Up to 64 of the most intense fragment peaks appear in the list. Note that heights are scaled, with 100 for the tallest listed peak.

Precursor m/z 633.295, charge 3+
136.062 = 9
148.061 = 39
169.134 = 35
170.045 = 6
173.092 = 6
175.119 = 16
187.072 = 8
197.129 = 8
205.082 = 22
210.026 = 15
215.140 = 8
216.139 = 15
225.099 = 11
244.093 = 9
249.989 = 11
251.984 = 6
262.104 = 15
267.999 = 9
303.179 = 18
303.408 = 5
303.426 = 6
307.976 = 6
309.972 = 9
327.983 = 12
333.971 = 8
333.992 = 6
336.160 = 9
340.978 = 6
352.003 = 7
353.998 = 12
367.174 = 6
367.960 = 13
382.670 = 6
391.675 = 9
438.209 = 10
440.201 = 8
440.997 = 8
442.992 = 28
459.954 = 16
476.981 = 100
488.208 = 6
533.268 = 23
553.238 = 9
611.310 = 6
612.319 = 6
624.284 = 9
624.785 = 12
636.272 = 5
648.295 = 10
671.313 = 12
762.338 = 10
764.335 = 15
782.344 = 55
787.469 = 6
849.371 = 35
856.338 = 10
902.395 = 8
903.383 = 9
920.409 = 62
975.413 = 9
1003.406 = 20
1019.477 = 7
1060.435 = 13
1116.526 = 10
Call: TAGHADTQPVASNDTEAGR
Posterior probability: 99%
Formula: C75H120N26O32 | Intensity explained: 36% | Bonds covered: 13 of 18 | Organism: Candidatus Nitrospira | Order taken from the database: T1-A2, G3-H4, T7-Q8, T15-E16, A17-G18
Fragment annotation:
136.062 = 9 [n/a]
148.061 = 39 [n/a]
169.134 = 35 [n/a]
170.045 = 6 [n/a]
173.092 = 6 [b(2)]
175.119 = 16 [y(1)]
187.072 = 8 [n/a]
197.129 = 8 [n/a]
205.082 = 22 [n/a]
210.026 = 15 [n/a]
215.140 = 8 [n/a]
216.139 = 15 [n/a]
225.099 = 11 [n/a]
244.093 = 9 [n/a]
249.989 = 11 [n/a]
251.984 = 6 [n/a]
262.104 = 15 [n/a]
267.999 = 9 [n/a]
303.179 = 18 [y(3)]
303.408 = 5 [n/a]
303.426 = 6 [n/a]
307.976 = 6 [n/a]
309.972 = 9 [n/a]
327.983 = 12 [n/a]
333.971 = 8 [n/a]
333.992 = 6 [n/a]
336.160 = 9 [n/a]
340.978 = 6 [n/a]
352.003 = 7 [n/a]
353.998 = 12 [n/a]
367.174 = 6 [b(4)]
367.960 = 13 [n/a]
382.670 = 6 [b(8)-H2O++]
391.675 = 9 [b(8)++]
438.209 = 10 [b(5)]
440.201 = 8 [b(9)++]
440.997 = 8 [n/a]
442.992 = 28 [n/a]
459.954 = 16 [n/a]
476.981 = 100 [n/a]
488.208 = 6 [n/a]
533.268 = 23 [y(5)]
553.238 = 9 [b(6)]
611.310 = 6 [n/a]
612.319 = 6 [n/a]
624.284 = 9 [n/a]
624.785 = 12 [n/a]
636.272 = 5 [b(7)-H2O]
648.295 = 10 [y(6)]
671.313 = 12 [n/a]
762.338 = 10 [y(7)]
764.335 = 15 [b(8)-H2O]
782.344 = 55 [b(8)]
787.469 = 6 [n/a]
849.371 = 35 [y(8)]
856.338 = 10 [n/a]
902.395 = 8 [y(9)-H2O]
903.383 = 9 [y(9)-NH3]
920.409 = 62 [y(9)]
975.413 = 9 [n/a]
1003.406 = 20 [n/a]
1019.477 = 7 [y(10)]
1060.435 = 13 [n/a]
1116.526 = 10 [y(11)]

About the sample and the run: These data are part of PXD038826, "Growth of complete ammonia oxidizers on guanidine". The origin of the sample is Candidatus Nitrospira inopinata. Peptides were produced with trypsin as the protease. The spectra come from Q Exactive HF, and fragmentation was by HCD.